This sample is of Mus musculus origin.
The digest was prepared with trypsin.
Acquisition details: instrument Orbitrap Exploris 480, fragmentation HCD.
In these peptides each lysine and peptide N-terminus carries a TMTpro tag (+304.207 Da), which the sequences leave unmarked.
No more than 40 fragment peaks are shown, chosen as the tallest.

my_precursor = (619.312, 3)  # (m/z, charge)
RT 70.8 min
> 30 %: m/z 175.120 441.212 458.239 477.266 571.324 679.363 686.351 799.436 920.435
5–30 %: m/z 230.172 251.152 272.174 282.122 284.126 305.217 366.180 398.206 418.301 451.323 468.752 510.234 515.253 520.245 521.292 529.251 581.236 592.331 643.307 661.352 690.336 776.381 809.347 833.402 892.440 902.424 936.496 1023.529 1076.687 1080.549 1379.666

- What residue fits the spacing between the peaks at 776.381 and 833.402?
  Spacing 57.021 -> glycine (G), residue mass 57.021.

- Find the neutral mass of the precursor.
  The m/z less the proton mass (1.00728), all multiplied by 3, is 1854.914 Da.

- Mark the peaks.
  175.120,y1
251.152,internal HL
282.122,internal GSH
284.126,internal PGE
305.217,cleaved tag
366.180,internal HLD
441.212,y4-NH3
458.239,y4
468.752,y8++
477.266,b2
520.245,b8-H2O++
529.251,b8++
571.324,y5
581.236,internal PSDGSH
643.307,b10++
661.352,b4
686.351,y6
690.336,y13++
776.381,b5
799.436,y7
833.402,b6
892.440,a7
902.424,b7-H2O
920.435,b7
936.496,y8
1023.529,y9
1080.549,y10
1379.666,y13

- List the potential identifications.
  GDPSDGSHLDIPGER, probability 99%

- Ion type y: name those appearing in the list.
  y1, y4, y5, y6, y7, y8, y9, y10 and y13.

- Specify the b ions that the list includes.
  b2, b4, b5, b6, b7, b8 and b10.